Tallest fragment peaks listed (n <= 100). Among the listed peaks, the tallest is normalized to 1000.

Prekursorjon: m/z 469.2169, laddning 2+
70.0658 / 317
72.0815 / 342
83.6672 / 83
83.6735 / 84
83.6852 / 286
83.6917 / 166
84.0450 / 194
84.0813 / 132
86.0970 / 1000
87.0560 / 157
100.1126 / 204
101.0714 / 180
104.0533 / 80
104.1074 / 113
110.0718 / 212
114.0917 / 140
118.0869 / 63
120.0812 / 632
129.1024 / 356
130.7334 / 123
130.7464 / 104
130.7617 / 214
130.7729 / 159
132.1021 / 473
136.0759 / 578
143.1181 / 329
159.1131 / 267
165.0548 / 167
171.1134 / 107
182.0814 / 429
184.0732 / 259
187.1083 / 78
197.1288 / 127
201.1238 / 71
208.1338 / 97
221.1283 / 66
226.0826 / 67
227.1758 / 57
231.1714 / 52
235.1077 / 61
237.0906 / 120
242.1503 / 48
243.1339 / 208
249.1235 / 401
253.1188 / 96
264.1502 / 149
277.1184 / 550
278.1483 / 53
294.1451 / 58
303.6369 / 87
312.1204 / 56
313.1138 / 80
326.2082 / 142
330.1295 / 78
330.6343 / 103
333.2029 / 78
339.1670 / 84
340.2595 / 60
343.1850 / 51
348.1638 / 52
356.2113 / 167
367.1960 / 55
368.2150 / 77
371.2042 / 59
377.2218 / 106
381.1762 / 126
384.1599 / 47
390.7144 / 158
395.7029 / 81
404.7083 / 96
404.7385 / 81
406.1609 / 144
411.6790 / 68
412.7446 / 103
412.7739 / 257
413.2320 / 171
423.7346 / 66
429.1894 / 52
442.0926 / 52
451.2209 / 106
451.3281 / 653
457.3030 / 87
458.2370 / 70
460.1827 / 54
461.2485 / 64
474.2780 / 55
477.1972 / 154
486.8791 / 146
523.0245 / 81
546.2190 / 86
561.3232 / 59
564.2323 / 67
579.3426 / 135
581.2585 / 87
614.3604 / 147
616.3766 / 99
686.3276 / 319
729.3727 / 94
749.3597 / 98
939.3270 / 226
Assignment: FEEASNQL, probable
Calculated mass: 936.4189 Da | Precursor error: +0.4 ppm | Bond coverage: 5 of 7 | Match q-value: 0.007 | From protein: X-ray repair cross-complementing protein 5 (XRCC5, P13010) | Protein's organism: Homo sapiens | Precursor neutral mass: 936.419 Da
Fragment assignments: imm E-H2O = 84.0450, imm L/I = 86.0970, imm N = 87.0560, imm Q = 101.0714, y1-H2O = 114.0917, imm F = 120.0812, y1 = 132.1021, y2-H2O = 242.1503, y2-NH3 = 243.1339, a2 = 249.1235, b2 = 277.1184, int EEA-H2O = 312.1204, int EEA = 330.1295, b3 = 406.1609, b4 = 477.1972, b5-H2O = 546.2190, b5 = 564.2323

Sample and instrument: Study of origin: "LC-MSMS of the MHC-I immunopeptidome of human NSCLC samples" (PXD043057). Sample origin: Homo sapiens. Conditions of this sample: material: lung tumor tissue; clinical group: non-small cell lung carcinoma; extract: MHC class I immunoprecipitation (W6/32), eluted peptides. The samples were not digested with a protease. Analysis was carried out on orbitrap.